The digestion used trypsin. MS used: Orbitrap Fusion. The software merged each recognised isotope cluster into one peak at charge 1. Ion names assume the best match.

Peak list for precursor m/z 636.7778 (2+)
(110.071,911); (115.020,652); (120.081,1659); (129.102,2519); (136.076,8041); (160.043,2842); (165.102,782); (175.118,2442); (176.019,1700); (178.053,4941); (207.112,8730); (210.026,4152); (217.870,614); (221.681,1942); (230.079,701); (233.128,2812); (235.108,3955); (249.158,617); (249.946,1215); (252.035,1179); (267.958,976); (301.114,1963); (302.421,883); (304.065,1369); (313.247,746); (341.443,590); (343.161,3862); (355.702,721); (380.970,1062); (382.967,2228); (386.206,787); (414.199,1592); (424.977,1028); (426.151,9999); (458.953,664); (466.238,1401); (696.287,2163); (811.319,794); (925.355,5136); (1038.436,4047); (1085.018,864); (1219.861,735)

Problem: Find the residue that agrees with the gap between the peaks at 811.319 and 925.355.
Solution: The step is 114.036; asparagine (N) has residue mass 114.043 and matches it.

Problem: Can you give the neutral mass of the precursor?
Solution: 1271.541 Da, found by subtracting 1.00728 from the m/z and multiplying the difference by 2.

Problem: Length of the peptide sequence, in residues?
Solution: It contains 10 residues.

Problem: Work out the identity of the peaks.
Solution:
- 136.076: Y immonium
- 175.118: y1
- 207.112: a2
- 235.108: b2
- 343.161: internal-LND
- 466.238: y3
- 696.287: y5
- 811.319: y6
- 925.355: y7
- 1038.436: y8

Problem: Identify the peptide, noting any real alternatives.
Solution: AYLNDDDYQR (high, 99%)

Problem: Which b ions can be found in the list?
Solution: b2.

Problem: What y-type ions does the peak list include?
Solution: y1, y3, y5, y6, y7 and y8.

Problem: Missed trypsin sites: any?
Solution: No missed sites.